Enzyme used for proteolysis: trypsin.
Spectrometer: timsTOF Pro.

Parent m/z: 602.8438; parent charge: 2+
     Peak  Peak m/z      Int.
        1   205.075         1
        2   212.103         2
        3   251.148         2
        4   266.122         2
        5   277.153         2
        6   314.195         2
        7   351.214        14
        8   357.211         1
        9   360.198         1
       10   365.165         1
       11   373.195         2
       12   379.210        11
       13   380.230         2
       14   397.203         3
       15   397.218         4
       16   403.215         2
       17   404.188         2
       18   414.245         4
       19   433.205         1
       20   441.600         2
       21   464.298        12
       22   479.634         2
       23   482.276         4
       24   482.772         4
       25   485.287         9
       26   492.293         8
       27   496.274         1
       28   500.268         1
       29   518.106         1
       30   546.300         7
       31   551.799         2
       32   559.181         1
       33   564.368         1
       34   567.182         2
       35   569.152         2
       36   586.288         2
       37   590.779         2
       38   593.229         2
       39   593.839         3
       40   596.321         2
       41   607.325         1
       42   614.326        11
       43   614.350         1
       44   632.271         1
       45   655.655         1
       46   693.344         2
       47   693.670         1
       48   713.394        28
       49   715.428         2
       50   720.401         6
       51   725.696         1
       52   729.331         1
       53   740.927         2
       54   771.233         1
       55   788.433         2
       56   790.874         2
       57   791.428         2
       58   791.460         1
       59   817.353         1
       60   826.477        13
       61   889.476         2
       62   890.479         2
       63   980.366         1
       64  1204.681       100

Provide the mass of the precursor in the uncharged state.
1203.673 Da, the result of (m/z minus 1.00728) times 2.

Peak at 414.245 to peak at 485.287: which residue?
Measured gap 71.042 versus residue mass 71.037: a match to alanine (A).

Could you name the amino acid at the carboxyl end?
It is arginine (R).

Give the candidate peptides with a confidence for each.
1. LGAHIVEAPAAR - very strong, 99%

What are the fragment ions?
414.25 -> y4; 485.29 -> y5; 614.33 -> y6; 713.39 -> y7; 826.48 -> y8; 482.28 -> y9 2+; 546.30 -> y11 2+; 379.21 -> b4; 492.29 -> b5; 720.40 -> b7; 397.22 -> y4-NH3; 596.32 -> y6-H2O; 351.21 -> a4; 464.30 -> a5; 593.84 -> parent-H2O 2+; 1204.68 -> parent